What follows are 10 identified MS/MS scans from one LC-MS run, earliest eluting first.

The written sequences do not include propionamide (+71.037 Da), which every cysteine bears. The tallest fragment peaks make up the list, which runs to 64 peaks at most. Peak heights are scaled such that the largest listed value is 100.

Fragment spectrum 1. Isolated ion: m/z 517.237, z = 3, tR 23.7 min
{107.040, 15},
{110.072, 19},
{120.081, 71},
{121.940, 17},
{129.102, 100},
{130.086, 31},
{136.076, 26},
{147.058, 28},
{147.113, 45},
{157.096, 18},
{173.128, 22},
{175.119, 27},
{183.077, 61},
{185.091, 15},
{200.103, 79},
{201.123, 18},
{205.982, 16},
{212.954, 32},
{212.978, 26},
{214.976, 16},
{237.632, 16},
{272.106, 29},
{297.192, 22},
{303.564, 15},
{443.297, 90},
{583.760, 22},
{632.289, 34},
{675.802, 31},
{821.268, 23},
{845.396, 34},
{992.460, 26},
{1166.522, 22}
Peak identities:
m/z 129.102: y1-H2O
m/z 443.297: y4
m/z 200.103: b2
m/z 120.081: immonium F
m/z 183.077: b2-NH3
m/z 147.113: y1
m/z 632.289: y11²⁺
m/z 845.396: y8
m/z 130.086: y1-NH3
m/z 675.802: y12²⁺
m/z 272.106: int PC
m/z 992.460: y9
m/z 583.760: y10²⁺
m/z 1166.522: y10
m/z 297.192: int PAK
m/z 157.096: int SP-CO
m/z 185.091: int SP
Candidate: AQSPCFGDDDPAKK, probability 99%

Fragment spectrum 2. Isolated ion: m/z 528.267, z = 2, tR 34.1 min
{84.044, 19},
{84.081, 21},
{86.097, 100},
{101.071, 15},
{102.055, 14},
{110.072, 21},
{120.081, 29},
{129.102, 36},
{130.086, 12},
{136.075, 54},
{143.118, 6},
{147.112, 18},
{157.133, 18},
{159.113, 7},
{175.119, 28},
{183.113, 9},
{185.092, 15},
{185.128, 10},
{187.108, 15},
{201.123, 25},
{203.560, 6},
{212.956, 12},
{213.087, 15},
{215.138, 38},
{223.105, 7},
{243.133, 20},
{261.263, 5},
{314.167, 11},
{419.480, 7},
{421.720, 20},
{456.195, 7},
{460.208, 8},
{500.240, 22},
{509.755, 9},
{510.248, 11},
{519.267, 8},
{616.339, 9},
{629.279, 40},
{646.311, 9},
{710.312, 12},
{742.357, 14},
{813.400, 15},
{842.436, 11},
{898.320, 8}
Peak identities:
m/z 86.097: immonium L/I
m/z 629.279: y5
m/z 215.138: a2
m/z 175.119: y1
m/z 500.240: y4
m/z 110.072: immonium H
m/z 243.133: b2
m/z 84.044: immonium E-H2O
m/z 157.133: int LA-CO
m/z 813.400: y7
m/z 102.055: a1
m/z 742.357: y6
m/z 314.167: b3
m/z 185.128: int LA
m/z 519.267: precursor-H2O²⁺
Candidate: ELAIEGMHR, probability 99%

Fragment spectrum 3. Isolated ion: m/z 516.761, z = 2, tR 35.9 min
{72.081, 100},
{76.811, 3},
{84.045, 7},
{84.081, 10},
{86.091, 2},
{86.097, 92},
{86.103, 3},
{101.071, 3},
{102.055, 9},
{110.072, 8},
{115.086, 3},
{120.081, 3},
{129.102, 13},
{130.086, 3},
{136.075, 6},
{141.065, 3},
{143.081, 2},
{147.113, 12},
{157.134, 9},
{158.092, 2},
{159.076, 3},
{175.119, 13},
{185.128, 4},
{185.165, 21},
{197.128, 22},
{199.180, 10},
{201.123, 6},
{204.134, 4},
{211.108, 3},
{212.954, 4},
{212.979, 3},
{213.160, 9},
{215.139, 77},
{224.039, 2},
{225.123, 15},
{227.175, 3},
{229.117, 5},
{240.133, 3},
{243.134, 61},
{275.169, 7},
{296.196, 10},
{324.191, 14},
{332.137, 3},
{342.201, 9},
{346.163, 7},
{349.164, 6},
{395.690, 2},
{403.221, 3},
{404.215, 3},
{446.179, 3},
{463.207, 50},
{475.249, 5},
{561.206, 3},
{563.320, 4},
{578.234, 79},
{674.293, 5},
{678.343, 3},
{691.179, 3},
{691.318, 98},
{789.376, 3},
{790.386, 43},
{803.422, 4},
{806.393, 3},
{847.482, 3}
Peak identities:
m/z 72.081: immonium V
m/z 691.318: y5
m/z 86.097: immonium L/I
m/z 578.234: y4
m/z 215.139: a2
m/z 243.134: b2
m/z 463.207: y3
m/z 790.386: y6
m/z 185.165: int LV-CO
m/z 225.123: b2-H2O
m/z 324.191: b3-H2O
m/z 175.119: y1
m/z 102.055: a1
m/z 213.160: int LV
m/z 342.201: b3
m/z 346.163: y5²⁺
m/z 84.045: immonium E-H2O
m/z 349.164: y2
m/z 201.123: int LD-CO
m/z 229.117: int LD
m/z 674.293: y5-NH3
m/z 332.137: y2-NH3
m/z 446.179: y3-NH3
m/z 561.206: y4-NH3
m/z 158.092: y1-NH3
Candidate: ELVLDNCR, probability 99%

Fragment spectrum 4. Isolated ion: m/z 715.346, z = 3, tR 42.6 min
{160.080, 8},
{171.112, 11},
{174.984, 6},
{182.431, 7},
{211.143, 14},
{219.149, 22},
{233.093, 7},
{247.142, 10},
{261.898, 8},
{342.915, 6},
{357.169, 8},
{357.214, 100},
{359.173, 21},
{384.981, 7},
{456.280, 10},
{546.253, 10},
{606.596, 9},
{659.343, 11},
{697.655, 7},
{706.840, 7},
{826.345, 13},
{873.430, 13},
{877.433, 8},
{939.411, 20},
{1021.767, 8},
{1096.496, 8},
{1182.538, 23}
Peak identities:
m/z 873.430: y7
m/z 659.343: y5
m/z 546.253: y4
m/z 877.433: y15²⁺
m/z 233.093: b2
Candidate: MTASPPKDSDQLDVIQENR, probability 90%

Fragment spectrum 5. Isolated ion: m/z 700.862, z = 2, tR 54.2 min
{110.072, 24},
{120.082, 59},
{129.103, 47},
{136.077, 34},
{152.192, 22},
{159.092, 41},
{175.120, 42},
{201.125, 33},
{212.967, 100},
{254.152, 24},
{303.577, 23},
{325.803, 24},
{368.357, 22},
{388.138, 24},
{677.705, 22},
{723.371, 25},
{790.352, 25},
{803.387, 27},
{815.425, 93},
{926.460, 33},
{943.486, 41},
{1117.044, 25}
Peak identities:
m/z 815.425: y7
m/z 175.120: y1
m/z 943.486: y8
m/z 159.092: immonium W
m/z 201.125: b2
m/z 926.460: y8-NH3
m/z 254.152: b3-H2O
Candidate: ISAWQSPVLEDR, probability 90%

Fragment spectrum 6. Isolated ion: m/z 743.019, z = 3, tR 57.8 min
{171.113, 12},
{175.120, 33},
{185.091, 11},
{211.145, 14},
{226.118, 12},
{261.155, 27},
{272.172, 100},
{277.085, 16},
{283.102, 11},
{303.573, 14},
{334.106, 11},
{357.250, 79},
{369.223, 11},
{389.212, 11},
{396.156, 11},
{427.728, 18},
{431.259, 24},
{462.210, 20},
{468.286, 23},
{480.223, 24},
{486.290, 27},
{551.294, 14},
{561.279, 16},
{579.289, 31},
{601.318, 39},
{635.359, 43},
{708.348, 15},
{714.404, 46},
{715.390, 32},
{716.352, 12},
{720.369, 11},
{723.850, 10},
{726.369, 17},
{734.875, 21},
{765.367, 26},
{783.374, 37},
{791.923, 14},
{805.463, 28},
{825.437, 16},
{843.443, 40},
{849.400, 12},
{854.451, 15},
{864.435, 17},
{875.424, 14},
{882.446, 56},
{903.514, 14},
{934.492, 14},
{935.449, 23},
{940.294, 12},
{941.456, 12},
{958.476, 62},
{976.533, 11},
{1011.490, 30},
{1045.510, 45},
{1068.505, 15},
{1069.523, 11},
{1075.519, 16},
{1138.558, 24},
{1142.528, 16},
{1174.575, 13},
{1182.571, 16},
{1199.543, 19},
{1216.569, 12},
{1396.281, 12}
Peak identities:
m/z 357.250: y3
m/z 958.476: y8
m/z 882.446: b8
m/z 714.404: y6
m/z 1045.510: y9
m/z 843.443: y7
m/z 601.318: y5
m/z 783.374: b7
m/z 579.289: b5
m/z 1011.490: b9
m/z 486.290: y4
m/z 765.367: b7-H2O
m/z 480.223: b4
m/z 468.286: y4-H2O
m/z 462.210: b4-H2O
m/z 1199.543: y11-NH3
m/z 726.369: b6
m/z 864.435: b8-H2O
m/z 1182.571: b11
m/z 561.279: b5-H2O
m/z 1142.528: y10-NH3
m/z 825.437: y7-H2O
m/z 854.451: a8
m/z 708.348: b6-H2O
m/z 1068.505: b10
m/z 551.294: a5
m/z 211.145: int PI
m/z 941.456: y8-NH3
m/z 1216.569: y11
Candidate: ENVHVFGVEGNSDELDEPIK, probability 99%

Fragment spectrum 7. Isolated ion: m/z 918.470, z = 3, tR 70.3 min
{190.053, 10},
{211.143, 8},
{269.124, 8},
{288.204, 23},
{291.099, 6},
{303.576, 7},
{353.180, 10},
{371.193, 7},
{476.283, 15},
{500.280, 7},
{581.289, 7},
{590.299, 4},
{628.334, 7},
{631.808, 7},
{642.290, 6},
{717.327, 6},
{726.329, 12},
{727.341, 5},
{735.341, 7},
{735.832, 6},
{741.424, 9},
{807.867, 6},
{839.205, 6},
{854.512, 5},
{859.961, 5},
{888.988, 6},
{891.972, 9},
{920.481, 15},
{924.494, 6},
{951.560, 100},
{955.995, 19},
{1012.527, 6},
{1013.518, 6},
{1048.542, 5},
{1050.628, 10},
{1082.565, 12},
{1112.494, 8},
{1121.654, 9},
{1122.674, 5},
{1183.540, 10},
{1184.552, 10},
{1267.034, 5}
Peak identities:
m/z 951.560: y8
m/z 288.204: y2
m/z 476.283: y8²⁺
m/z 726.329: b14-H2O²⁺
m/z 190.053: b1
m/z 1184.552: b11 13C
m/z 1183.540: b11
m/z 1050.628: y9
m/z 1121.654: y10
m/z 741.424: y6
m/z 211.143: int PL
m/z 1112.494: b10
m/z 735.341: b14²⁺
m/z 500.280: y4
m/z 628.334: y5
m/z 291.099: b2
m/z 807.867: b15-H2O²⁺
m/z 854.512: y7
Candidate: (+42.01)-M(+15.99)TPTGTQHSLAGQTYAVPLIQPDLR, probability 99%

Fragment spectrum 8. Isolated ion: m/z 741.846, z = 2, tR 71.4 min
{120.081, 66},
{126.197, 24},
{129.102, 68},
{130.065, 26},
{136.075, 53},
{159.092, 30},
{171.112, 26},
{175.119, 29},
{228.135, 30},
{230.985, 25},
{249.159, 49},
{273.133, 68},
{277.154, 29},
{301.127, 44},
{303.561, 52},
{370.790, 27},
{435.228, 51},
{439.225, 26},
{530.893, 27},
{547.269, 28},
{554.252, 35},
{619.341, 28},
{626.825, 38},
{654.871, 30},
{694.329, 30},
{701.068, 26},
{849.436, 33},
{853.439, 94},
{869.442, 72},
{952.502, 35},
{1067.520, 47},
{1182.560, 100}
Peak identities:
m/z 1182.560: y10
m/z 853.439: y7
m/z 273.133: a2
m/z 136.075: immonium Y
m/z 1067.520: y9
m/z 301.127: b2
m/z 952.502: y8
m/z 554.252: y4
m/z 159.092: immonium W
m/z 175.119: y1
m/z 439.225: y3
Candidate: NWDDVLSVDYTR, probability 99%

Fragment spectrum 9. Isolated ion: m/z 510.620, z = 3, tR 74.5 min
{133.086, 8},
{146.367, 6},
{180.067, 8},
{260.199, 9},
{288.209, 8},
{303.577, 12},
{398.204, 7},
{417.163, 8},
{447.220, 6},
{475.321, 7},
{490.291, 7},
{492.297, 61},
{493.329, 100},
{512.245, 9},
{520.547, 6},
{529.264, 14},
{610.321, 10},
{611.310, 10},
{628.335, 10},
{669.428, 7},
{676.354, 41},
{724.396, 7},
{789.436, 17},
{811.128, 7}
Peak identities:
m/z 492.297: y9-H2O²⁺
m/z 676.354: y6
m/z 789.436: y7
m/z 529.264: b5
m/z 610.321: b6-H2O
m/z 628.335: b6
m/z 611.310: b6-NH3
m/z 260.199: y2
m/z 417.163: int GETE
m/z 724.396: b7-NH3
m/z 490.291: y4
Candidate: NTELAVLLGETEIK, probability 90%

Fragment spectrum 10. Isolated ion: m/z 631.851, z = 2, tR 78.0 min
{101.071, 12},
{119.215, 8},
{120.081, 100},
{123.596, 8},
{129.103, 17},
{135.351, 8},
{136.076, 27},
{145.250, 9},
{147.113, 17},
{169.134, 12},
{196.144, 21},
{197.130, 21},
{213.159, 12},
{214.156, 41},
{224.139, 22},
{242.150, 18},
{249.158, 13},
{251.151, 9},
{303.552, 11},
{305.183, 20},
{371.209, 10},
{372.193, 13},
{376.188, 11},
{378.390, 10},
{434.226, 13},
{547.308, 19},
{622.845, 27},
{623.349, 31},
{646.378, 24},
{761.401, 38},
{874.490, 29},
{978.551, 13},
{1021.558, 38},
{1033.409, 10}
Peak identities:
m/z 120.081: immonium F
m/z 214.156: a2
m/z 1021.558: y9
m/z 761.401: y7
m/z 623.349: precursor-H2O²⁺ 13C
m/z 874.490: y8
m/z 622.845: precursor-H2O²⁺
m/z 646.378: y6
m/z 224.139: b2-H2O
m/z 305.183: y3
m/z 547.308: y5
m/z 242.150: b2
m/z 129.103: y1-H2O
m/z 147.113: y1
m/z 372.193: b3-NH3
m/z 434.226: y4
m/z 101.071: a1
m/z 213.159: int VL
m/z 376.188: int FLD
m/z 371.209: b3-H2O
Candidate: QLFLDVLEGTK, probability 99%

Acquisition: This one is from Bos taurus. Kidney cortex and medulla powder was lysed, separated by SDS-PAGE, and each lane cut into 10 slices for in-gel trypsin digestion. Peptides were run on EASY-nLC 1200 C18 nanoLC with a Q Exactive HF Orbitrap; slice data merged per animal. Sample conditions: strain: German Holstein; material: kidney cortex and medulla; medium: total mixed ration, 15% crude protein. The sample was digested using trypsin. These spectra were measured on Q Exactive HF.